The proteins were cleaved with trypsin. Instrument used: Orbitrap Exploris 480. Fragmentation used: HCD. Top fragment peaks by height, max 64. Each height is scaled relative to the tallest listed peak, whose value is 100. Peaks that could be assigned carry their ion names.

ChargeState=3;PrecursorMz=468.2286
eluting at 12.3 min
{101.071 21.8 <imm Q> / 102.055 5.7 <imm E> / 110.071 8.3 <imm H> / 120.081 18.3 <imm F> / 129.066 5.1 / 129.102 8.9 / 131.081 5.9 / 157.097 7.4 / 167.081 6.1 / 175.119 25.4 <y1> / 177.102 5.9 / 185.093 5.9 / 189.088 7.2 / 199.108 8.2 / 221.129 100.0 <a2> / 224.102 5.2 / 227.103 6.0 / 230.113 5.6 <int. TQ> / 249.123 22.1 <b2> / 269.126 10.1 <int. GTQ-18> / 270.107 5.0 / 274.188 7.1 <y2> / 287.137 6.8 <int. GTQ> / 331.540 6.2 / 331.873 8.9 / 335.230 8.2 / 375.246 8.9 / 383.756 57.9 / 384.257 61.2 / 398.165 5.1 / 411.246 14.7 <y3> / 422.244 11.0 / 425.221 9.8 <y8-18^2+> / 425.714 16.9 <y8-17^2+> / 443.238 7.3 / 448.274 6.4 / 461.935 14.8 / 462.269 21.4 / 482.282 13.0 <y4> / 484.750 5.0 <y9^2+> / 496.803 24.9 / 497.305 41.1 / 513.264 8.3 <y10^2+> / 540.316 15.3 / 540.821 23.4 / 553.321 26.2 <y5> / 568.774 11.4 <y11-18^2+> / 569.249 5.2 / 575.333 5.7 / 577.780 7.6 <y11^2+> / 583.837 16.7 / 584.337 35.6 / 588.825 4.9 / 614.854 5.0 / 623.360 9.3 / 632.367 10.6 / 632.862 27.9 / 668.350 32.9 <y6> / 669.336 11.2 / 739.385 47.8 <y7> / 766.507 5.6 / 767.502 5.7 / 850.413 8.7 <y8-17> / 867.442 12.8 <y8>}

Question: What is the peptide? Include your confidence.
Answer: TFEGTQADAAHVR
Confidence in the match: 99%

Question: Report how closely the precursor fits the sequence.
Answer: From the calculated m/z, 468.2285, an error of +0.2 ppm follows.

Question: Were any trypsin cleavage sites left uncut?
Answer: The peptide contains none.

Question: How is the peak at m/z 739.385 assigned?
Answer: The signal at m/z 739.385 corresponds to y7, namely the last 7 residues (ADAAHVR), charge 1+.

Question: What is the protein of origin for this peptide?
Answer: DUF7088 domain-containing protein (Amuc_0005, B2UL63), residues 158 to 170.